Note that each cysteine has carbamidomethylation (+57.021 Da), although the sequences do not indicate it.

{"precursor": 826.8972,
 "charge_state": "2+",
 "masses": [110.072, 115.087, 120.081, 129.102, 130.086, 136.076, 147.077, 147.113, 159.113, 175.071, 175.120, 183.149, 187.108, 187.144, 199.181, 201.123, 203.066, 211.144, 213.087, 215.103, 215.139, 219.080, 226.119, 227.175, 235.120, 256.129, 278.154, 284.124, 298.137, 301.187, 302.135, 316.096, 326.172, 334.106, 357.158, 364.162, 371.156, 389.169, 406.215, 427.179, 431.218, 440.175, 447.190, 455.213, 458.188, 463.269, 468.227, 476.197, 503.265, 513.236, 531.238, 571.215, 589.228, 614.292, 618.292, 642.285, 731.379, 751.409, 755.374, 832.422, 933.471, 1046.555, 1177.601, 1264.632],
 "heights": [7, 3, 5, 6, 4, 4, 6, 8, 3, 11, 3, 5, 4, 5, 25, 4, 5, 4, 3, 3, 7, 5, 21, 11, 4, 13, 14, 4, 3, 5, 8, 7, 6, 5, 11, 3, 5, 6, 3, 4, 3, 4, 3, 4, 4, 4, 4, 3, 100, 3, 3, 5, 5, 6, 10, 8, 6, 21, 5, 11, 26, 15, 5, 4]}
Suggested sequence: SSVDSMITTLDPQMK [99%]
Modified residues: none | Monoisotopic mass: 1651.7797 Da | Mass error: +0.1 ppm | Share of listed intensity explained: 70% | Bond coverage: 12 of 14 | Residues whose order the peaks leave open: V3-D4
Ions assigned: 129.102 [y1-H2O], 130.086 [y1-NH3], 147.077 [a2], 147.113 [y1], 159.113 [internal-SV-CO], 175.071 [b2], 187.108 [internal-SV], 187.144 [internal-IT-CO], 203.066 [internal-DS], 213.087 [internal-DP], 215.103 [internal-VD], 215.139 [internal-IT], 219.080 [internal-SM], 226.119 [internal-PQ], 256.129 [b3-H2O], 278.154 [y2], 284.124 [internal-SVD-H2O], 302.135 [internal-SVD], 316.096 [internal-DSM-H2O], 326.172 [internal-LDP], 334.106 [internal-DSM], 357.158 [internal-PQM], 371.156 [b4-H2O], 389.169 [b4], 406.215 [y3], 447.190 [internal-DSMI], 458.188 [b5-H2O], 476.197 [b5], 503.265 [y4], 589.228 [b6-H2O], 618.292 [y5], 731.379 [y6], 832.422 [y7], 933.471 [y8], 1046.555 [y9], 1177.601 [y10], 1264.632 [y11]

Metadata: The study covers Spodoptera frugiperda and Trichoplusia ni. Conditions of this sample: strain: Sf21; material: cells; extract: tryptic peptides, high pH reversed-phase prefractionated; method: MaxQuant Andromeda peak list, HCD FTMS. Proteolysis was carried out with trypsin. Note that fragments of known charge are reported as if singly charged.